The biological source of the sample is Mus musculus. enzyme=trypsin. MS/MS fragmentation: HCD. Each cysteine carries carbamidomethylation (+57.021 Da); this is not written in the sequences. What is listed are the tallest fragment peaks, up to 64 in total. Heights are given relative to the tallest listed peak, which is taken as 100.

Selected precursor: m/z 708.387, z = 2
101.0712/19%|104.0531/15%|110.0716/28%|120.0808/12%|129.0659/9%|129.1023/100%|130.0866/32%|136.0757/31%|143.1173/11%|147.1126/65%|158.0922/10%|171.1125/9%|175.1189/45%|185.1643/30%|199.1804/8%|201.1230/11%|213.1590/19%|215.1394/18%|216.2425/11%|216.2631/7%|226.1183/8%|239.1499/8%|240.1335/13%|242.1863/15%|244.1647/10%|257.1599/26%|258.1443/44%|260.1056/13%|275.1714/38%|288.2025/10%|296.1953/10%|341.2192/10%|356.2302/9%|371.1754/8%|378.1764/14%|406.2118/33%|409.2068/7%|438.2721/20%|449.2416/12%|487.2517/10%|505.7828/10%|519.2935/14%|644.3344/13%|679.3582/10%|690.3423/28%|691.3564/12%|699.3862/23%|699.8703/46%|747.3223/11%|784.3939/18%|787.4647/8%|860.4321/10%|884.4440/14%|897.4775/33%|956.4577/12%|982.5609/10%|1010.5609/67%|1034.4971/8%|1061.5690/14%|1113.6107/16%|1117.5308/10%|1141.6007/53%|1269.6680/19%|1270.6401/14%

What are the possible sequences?
ELQRQELLMQK, probability 99%

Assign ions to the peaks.
imm(Q) at 101.0712, imm(M) at 104.0531, y(1)-H2O at 129.1023, y(1)-NH3 at 130.0866, y(1) at 147.1126, a(2) at 215.1394, y(2)-H2O at 257.1599, y(2)-NH3 at 258.1443, int. MQ at 260.1056, y(2) at 275.1714, y(3) at 406.2118, b(7)²⁺ at 449.2416, b(8)²⁺ at 505.7828, y(4) at 519.2935, prec-H2O²⁺ at 699.3862, prec-NH3²⁺ at 699.8703, b(6) at 784.3939, b(7) at 897.4775, a(8) at 982.5609, b(8) at 1010.5609, a(9) at 1113.6107, b(9) at 1141.6007, b(10) at 1269.6680

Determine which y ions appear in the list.
y1, y2, y3 and y4.